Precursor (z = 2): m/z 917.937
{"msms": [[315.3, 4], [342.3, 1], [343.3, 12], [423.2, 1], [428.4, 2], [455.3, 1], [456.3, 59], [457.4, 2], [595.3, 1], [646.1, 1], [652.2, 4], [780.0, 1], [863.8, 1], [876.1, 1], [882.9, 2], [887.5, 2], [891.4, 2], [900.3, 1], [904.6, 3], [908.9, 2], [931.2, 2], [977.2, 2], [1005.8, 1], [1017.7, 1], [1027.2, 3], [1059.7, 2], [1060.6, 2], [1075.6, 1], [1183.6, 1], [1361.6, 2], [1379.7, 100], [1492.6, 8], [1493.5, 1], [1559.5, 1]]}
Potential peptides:
1) (+229.16)-IIPGFM(+15.99)C(+47.98)QGGDFTR: 0.70
2) (+229.16)-IIP(+15.99)GFMC(+47.98)QGGDFTR: 0.20
The site of the modification is ambiguous.
Protein match: Peptidyl-prolyl cis-trans isomerase A (Ppia, P17742) | Residues: 56-69 | Species: Mus musculus | Precursor neutral mass: 1833.859 Da
Interpreted peaks, taking the likeliest candidate: a1 at 315.3 | b1 at 343.3 | y3 at 423.2 | a2 at 428.4 | b2 at 456.3 | b2 13C at 457.4 | y5 at 595.3 | y6 at 652.2 | b6 at 904.6 | parent-H2O^2+ at 908.9 | b8 at 1183.6 | y12-H2O at 1361.6 | y12 at 1379.7 | y13 at 1492.6 | y13 13C at 1493.5

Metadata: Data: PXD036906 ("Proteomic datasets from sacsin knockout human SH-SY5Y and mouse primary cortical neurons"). This sample is of Mus musculus origin. Proteins were subjected to digestion with trypsin. How were the ions fragmented? By CID. Fragment masses are of low resolution, good to about 0.5 m/z.